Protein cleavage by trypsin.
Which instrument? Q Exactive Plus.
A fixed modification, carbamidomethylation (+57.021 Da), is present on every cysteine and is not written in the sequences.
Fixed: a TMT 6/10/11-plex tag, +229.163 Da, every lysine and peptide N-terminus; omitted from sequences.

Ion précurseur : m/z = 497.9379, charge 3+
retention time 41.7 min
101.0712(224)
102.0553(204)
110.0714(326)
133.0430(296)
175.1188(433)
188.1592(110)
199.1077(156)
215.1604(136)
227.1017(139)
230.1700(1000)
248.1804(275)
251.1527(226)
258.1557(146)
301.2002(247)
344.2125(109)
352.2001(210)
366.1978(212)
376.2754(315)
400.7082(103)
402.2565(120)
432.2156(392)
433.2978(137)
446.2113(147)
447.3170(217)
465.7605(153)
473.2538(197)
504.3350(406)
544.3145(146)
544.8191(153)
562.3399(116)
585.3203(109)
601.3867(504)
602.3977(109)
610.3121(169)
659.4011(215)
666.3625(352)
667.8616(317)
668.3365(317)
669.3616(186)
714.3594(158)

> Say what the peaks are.
y(1) +K	376.2754
y(2) +A	447.3170
y(3) +G	504.3350
y(4) +P	601.3867
y(4)++	301.2002
b(2)++ +RD	251.1527
b(4)++ +TE	366.1978
b(5)++ +C	446.2113
b(3)-NH3	585.3203
b(4)-NH3	714.3594
imm(E)	102.0553
imm(C(cam))	133.0430
whole tag	230.1700

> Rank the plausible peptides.
RDTECPGAK
Est. probability: 0.99